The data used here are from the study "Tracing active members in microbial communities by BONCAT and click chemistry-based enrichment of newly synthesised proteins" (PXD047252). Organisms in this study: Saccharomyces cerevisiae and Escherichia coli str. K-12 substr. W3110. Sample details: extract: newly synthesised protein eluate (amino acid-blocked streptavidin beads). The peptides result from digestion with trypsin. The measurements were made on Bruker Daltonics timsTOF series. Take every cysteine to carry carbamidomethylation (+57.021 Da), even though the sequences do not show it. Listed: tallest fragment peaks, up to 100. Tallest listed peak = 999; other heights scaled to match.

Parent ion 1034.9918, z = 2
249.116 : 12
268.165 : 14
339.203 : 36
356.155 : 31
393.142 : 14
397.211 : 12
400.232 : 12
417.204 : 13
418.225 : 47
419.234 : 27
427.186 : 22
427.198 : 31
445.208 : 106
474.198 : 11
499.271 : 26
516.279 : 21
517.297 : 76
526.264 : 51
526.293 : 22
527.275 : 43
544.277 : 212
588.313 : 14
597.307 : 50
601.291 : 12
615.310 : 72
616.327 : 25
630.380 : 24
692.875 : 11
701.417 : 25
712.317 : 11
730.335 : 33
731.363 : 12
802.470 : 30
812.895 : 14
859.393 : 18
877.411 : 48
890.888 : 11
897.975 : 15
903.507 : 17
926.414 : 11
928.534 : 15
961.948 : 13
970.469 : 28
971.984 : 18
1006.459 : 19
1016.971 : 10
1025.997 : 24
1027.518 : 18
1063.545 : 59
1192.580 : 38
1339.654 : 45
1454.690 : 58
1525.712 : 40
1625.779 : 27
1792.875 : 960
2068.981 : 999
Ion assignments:
418.225,y(4)
517.297,y(5) +V
630.380,y(6) +L
701.417,y(7) +A
802.470,y(8) +T
903.507,y(9) +T
1063.545,y(10) +C
1192.580,y(11) +E
1339.654,y(12) +F
1454.690,y(13) +D
1525.712,y(14) +A
812.895,y(15)²⁺ +V
1792.875,y(17) +PA
970.469,y(18)²⁺ +F
445.208,b(4)
544.277,b(5) +V
615.310,b(6) +A
730.335,b(7) +D
877.411,b(8) +F
1006.459,b(9) +E
961.948,y(18)-NH3²⁺
356.155,b(3)-H2O
427.198,b(4)-H2O
526.264,b(5)-H2O
597.307,b(6)-H2O
712.317,b(7)-H2O
859.393,b(8)-H2O
516.279,a(5)
1025.997,precursor-H2O²⁺
2068.981,precursor
268.165,int(PAV)
339.203,int(PAVA)
Suggested sequence: EFPAVADFECTTALVEAAK (99%)
Molecular formula: C92H141N21O31S
Calculated monoisotopic mass: 2067.9823 Da
Error: -6.4 ppm
Cleavages seen: 14 of 18
Protein match: Uridine phosphorylase (udp, P12758)
Position in protein: 127-145
Species: Escherichia coli
Residues the ladder does not order: P3-A4, E16-K19